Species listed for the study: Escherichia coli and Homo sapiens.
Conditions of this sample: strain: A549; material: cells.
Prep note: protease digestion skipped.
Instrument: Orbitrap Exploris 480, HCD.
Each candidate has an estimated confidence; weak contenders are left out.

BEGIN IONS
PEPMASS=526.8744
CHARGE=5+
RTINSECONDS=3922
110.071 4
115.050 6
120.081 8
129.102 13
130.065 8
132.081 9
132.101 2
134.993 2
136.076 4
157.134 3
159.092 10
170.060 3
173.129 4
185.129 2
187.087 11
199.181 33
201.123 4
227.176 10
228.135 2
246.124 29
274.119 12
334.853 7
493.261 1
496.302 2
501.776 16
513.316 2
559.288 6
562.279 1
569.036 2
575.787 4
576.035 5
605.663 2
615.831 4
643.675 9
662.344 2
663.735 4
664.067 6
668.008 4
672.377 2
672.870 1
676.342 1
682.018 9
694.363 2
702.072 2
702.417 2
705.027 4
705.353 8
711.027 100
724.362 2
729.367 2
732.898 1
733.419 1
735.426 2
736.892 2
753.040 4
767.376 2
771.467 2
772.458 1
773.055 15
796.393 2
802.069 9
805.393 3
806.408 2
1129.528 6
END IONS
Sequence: LLSWSDNWREILDSKRGAAQRE
Conf.: near certain, 99%
Modifications: none; Elemental formula: C114H180N36O36; Calculated mass: 2629.3361 Da; Precursor error: -0.2 ppm; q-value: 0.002; Source protein: 5'(3')-deoxyribonucleotidase, cytosolic type (NT5C, Q8TCD5); Protein positions: 180-201; Residues the ladder does not order: W8-R9, S14-E22
Fragment assignments: W immonium at 159.092, internal LS-CO at 173.129, a2 at 199.181, internal LS at 201.123, b2 at 227.176, internal SW-CO at 246.124, internal SW at 274.119, y9³⁺ at 334.853, y9-NH3²⁺ at 493.261, y9²⁺ at 501.776, y10²⁺ at 559.288, y15³⁺ at 605.663, y11²⁺ at 615.831, y16³⁺ at 643.675, y12²⁺ at 672.377, y17³⁺ at 682.018, y18³⁺ at 711.027, y13²⁺ at 736.892, y19³⁺ at 773.055, y20³⁺ at 802.069